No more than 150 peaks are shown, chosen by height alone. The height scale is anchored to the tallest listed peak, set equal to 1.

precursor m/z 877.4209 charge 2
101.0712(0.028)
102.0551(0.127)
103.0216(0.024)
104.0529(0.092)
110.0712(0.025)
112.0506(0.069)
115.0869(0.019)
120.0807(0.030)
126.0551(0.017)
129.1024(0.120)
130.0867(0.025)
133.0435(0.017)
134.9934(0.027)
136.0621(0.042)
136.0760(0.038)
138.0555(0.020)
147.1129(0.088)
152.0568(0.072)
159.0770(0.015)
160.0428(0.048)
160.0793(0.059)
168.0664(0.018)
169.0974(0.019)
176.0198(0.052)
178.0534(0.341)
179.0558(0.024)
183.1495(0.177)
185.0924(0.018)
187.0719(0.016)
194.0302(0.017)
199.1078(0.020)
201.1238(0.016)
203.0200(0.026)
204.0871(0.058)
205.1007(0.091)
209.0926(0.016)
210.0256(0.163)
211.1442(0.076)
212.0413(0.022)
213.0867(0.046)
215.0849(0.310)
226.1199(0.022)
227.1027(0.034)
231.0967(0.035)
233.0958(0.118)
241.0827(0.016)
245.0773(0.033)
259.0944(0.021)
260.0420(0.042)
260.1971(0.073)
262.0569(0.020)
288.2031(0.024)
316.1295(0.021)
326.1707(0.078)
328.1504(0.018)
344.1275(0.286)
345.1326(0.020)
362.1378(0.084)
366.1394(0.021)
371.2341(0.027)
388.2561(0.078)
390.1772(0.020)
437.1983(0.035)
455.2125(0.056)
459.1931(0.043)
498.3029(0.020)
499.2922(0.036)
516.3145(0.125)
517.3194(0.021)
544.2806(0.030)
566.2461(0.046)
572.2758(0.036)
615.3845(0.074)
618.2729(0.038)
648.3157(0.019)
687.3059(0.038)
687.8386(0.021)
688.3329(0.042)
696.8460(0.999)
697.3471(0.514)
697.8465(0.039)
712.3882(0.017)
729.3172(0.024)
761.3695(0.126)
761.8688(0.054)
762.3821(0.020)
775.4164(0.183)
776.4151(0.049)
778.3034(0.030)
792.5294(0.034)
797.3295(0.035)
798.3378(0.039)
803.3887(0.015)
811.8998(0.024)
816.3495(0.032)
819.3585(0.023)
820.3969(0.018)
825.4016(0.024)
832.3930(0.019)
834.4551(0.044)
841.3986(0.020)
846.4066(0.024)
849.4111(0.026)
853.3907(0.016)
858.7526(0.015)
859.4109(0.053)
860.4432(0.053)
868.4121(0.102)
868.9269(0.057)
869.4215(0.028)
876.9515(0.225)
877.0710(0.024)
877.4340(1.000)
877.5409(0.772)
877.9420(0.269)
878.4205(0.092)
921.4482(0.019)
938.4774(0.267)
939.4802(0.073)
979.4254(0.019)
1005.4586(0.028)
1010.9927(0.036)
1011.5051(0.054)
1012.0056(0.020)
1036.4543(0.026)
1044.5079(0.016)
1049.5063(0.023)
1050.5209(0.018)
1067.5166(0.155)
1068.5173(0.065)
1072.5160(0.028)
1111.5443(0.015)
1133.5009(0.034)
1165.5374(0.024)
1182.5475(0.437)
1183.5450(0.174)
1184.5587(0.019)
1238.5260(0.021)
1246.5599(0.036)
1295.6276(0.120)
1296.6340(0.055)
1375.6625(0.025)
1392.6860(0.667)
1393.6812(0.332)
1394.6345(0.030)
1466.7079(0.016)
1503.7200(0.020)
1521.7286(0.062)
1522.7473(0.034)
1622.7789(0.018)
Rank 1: MTEPIDEYC[Carbamidomethyl]VQQLK
ID confidence: 0.99
Molecular formula: C75H120N18O26S2
Matched intensity: 59%
Bonds covered: 13 of 13
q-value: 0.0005
Measured neutral mass: 1752.827 Da
Order taken from the database: none
Assigned peaks:
imm. Q: 101.07
imm. E: 102.06
imm. M: 104.05
y1-H2O: 129.10
y1-NH3: 130.09
imm. C(cam): 133.04
imm. Y: 136.08
y1: 147.11
internal-PI-CO: 183.15
internal-EP-CO: 199.11
a2: 205.10
internal-EP-H2O: 209.09
internal-PI: 211.14
internal-TE-H2O: 213.09
b2-H2O: 215.08
internal-EP: 227.10
internal-TE: 231.10
b2: 233.10
internal-DE: 245.08
y2: 260.20
internal-PID: 326.17
internal-TEP: 328.15
b3-H2O: 344.13
b3-H2O 13C: 345.13
b3: 362.14
y3: 388.26
internal-EPID: 455.21
b4: 459.19
y4-H2O: 498.30
y4-NH3: 499.29
y4: 516.31
y4 13C: 517.32
a5: 544.28
b5: 572.28
y5: 615.38
y10++: 648.32
b6: 687.31
y11-H2O++: 687.84
y11-NH3++: 688.33
y11++: 696.85
y11++ 13C: 697.35
y11++ 13C2: 697.85
y12++: 761.37
y12++ 13C: 761.87
y6: 775.42
y6 13C: 776.42
internal-PIDEYC[Carbamidomethyl]: 778.30
b7-H2O: 798.34
b7: 816.35
prec-H2O++: 868.41
y7-NH3: 921.45
y7: 938.48
y7 13C: 939.48
y8-H2O: 1049.51
y8: 1067.52
y8 13C: 1068.52
y9: 1182.55
y9 13C: 1183.55
y9 13C2: 1184.56
y10: 1295.63
y10 13C: 1296.63
y11-NH3: 1375.66
y11: 1392.69
y11 13C: 1393.68
y12-H2O: 1503.72
y12: 1521.73
y13: 1622.78

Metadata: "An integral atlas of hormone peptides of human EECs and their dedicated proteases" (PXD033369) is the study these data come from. Source species: Homo sapiens. Lysates: urea lysis, methanol/chloroform peptide extraction; supernatants acidified. Reduction/alkylation, Oasis HLB SPE. Nano-LC C18 (Poroshell 50 cm), 95 min gradient, Orbitrap Exploris 480 DDA, stepped HCD. Sample conditions: genotype: PCSK1 and PCSK2 double knockout. The enzyme used for digestion was trypsin. Instrument = Orbitrap Exploris 480.